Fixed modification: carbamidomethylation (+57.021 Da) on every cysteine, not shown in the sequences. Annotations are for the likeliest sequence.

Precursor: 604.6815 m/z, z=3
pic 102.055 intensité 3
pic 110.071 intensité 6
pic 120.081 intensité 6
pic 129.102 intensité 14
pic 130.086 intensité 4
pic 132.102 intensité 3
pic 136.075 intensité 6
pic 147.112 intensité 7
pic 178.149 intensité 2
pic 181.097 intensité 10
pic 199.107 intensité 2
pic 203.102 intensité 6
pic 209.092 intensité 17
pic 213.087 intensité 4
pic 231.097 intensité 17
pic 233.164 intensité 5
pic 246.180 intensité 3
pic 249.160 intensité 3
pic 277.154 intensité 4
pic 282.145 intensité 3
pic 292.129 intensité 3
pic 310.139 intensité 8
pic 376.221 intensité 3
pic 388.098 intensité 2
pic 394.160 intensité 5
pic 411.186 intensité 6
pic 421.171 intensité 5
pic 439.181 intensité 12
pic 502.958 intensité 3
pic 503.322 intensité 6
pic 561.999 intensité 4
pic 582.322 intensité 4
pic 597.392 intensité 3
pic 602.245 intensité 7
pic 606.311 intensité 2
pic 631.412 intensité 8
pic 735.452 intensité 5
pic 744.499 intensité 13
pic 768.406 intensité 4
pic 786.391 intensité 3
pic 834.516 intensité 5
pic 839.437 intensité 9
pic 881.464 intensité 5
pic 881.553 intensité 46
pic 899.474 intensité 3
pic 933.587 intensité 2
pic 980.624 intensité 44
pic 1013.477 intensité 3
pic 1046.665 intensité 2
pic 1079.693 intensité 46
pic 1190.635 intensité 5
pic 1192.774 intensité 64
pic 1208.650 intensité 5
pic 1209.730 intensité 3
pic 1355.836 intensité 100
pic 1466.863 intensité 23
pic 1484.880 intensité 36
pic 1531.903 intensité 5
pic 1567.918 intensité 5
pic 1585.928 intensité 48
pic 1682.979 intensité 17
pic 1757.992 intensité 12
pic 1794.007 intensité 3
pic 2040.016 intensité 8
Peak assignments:
102.055  a1
110.071  immonium H
129.102  y1-H2O
130.086  y1-NH3
136.075  immonium Y
147.112  y1
199.107  a2
203.102  int TE-CO
209.092  b2-H2O
213.087  int TE-H2O
231.097  int TE
246.180  y2
249.160  int YL-CO
277.154  int YL
310.139  b3-H2O
376.221  int YLV
394.160  int TEY
439.181  b4-H2O
503.322  y5
602.245  b5-H2O
631.412  y6
744.499  y7
881.553  y8
980.624  y9
1079.693  y10
1192.774  y11
1355.836  y12
1466.863  y13-H2O
1484.880  y13
1567.918  y14-H2O
1585.928  y14
1682.979  y15
Best hit: EPTEYLVVHLKGSLVK - confident
Modifications: none; Formula: C84H138N20O24; Matched intensity: 80%; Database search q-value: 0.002; Protein match: Aminopeptidase N (ANPEP, P15144); Residues: 157-172; Order not shown by the fragments: G12-L14

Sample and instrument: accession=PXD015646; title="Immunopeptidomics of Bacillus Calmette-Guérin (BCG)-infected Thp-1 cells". The sample: organism: Homo sapiens infected with Mycobacterium bovis BCG; strain: THP-1; material: macrophage-like cells (PMA-differentiated); treatment: infection with BCG-GFP; extract: HLA class I-bound peptides (W6/32 immunoprecipitation); fraction: pooled odd HPLC fractions. A protease was not used on the sample before the peptides were measured. The spectra were recorded on Orbitrap Fusion Lumos.